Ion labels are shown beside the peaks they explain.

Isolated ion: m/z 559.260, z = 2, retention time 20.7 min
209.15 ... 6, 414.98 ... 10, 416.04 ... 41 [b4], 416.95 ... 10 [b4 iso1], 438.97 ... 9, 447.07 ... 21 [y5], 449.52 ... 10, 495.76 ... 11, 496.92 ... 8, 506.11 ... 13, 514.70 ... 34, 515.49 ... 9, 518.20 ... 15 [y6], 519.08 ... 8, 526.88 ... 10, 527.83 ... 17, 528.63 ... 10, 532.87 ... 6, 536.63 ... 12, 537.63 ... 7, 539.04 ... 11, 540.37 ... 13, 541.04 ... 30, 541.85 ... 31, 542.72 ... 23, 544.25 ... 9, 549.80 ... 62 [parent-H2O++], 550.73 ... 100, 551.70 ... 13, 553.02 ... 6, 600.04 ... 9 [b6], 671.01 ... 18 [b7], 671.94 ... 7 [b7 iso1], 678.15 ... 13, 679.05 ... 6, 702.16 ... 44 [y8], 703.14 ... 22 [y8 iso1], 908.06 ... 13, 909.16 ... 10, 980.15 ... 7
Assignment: TANEPSAGTQAA
Certainty: 50%

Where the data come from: The proteins were cleaved with trypsin. Tandem mass spectra were obtained by CID. Fragment m/z values are accurate only to about 0.5.